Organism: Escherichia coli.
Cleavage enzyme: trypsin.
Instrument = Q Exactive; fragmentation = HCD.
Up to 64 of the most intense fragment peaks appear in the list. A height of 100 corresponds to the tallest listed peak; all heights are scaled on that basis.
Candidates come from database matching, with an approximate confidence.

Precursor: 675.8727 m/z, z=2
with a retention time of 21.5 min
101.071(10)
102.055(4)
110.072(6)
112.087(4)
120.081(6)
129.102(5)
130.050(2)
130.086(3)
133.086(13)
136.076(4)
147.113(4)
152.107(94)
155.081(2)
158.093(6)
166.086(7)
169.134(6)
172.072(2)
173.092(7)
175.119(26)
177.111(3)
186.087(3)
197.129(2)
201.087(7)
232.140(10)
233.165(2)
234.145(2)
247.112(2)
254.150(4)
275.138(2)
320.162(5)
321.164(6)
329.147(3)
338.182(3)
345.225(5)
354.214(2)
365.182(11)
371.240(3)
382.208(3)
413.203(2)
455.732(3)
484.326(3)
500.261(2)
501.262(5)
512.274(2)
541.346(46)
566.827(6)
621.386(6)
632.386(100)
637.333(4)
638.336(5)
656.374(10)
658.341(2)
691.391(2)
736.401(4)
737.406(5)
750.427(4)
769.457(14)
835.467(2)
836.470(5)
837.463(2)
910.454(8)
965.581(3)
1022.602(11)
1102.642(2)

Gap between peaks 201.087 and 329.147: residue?
The spacing comes out at 128.060. That corresponds to glutamine (Q), residue mass 128.059.

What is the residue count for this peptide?
Residue count: 12.

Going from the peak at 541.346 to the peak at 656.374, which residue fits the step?
The difference is 115.028, which corresponds to aspartate (D), residue mass 115.027.

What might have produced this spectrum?
AEQGK[+68.0262]LDPVIGR (high)

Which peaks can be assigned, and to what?
101.071 immonium Q, 102.055 immonium E, 112.087 immonium R-17, 158.093 y1-17, 173.092 a2, 175.119 y1, 201.087 b2, 232.140 y2, 329.147 b3, 345.225 y3, 382.208 internal QGK[+68.0262], 541.346 y5, 566.827 y10-18(2+), 656.374 y6, 769.457 y7, 965.581 y8, 1022.602 y9

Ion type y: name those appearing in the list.
y1, y2, y3, y5, y6, y7, y8 and y9.

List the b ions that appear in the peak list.
b2 and b3.